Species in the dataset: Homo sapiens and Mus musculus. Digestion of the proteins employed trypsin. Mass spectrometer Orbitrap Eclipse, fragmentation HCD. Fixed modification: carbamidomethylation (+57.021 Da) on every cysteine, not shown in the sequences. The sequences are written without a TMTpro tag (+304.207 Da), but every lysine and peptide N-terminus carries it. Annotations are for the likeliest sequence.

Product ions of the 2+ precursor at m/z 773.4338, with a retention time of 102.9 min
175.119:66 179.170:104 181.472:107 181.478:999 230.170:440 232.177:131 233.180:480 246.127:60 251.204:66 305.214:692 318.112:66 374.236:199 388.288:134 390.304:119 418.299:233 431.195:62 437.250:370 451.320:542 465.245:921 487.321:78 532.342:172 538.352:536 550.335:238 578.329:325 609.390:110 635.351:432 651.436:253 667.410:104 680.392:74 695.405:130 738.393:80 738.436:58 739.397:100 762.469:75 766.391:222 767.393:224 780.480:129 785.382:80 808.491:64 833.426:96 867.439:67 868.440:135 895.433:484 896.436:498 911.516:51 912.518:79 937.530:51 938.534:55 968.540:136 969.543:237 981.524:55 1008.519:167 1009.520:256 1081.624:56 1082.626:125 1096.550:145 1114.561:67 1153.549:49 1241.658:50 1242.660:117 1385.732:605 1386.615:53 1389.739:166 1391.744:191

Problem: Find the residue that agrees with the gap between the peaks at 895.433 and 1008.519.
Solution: The gap amounts to 113.086; the matching residue is leucine or isoleucine (L/I) at residue mass 113.084.

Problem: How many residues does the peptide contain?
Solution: The peptide has 8 residues.

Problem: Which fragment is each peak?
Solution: 305.21 intact tag, 318.11 int GME, 431.20 int IGME, 437.25 a1, 451.32 y1, 465.25 b1, 538.35 y2, 550.34 a2, 578.33 b2, 635.35 b3, 651.44 y3, 738.39 a4, 762.47 y4-H2O, 766.39 b4, 780.48 y4, 867.44 a5, 895.43 b5, 896.44 b5+i, 911.52 y5, 968.54 y6, 1008.52 b6, 1081.62 y7

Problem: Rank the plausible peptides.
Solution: CIGMELSK (confident)
Further peaks fit a co-eluting peptide: LNYIEGTK, 2+, precursor 773.46. Ions: 532.34 b2, 609.39 y3, 695.41 b3, 738.44 y4, 808.49 b4, 937.53 b5